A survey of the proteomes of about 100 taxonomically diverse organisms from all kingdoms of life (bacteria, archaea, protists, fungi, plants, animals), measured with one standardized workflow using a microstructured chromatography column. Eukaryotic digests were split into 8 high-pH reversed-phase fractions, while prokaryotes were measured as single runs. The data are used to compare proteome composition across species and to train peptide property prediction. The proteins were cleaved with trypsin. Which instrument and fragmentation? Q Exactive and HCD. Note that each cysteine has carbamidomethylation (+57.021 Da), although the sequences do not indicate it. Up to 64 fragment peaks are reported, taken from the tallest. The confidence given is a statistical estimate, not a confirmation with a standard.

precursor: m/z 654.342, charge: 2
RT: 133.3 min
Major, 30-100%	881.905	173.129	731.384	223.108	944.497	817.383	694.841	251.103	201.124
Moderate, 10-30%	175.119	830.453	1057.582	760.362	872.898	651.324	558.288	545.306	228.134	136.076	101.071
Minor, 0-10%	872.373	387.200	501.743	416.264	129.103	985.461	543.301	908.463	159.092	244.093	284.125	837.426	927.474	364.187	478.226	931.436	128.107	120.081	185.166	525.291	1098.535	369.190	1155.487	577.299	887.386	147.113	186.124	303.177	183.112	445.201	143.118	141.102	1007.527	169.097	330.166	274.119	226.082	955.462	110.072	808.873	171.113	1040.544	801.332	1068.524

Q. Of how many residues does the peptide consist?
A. Length: 10 residues.

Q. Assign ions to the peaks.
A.
m/z 175.119: y1
m/z 303.177: y2
m/z 416.264: y3
m/z 545.306: y4
m/z 731.384: y5
m/z 830.453: y6
m/z 944.497: y7
m/z 1057.582: y8
m/z 251.103: b2
m/z 364.187: b3
m/z 478.226: b4
m/z 577.299: b5
m/z 927.474: y7-NH3
m/z 1040.544: y8-NH3
m/z 223.108: a2
m/z 101.071: imm. Q
m/z 136.076: imm. Y
m/z 159.092: imm. W

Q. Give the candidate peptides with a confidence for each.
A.
1. SYINVWELQR (0.99)

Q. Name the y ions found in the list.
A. y1, y2, y3, y4, y5, y6, y7 and y8.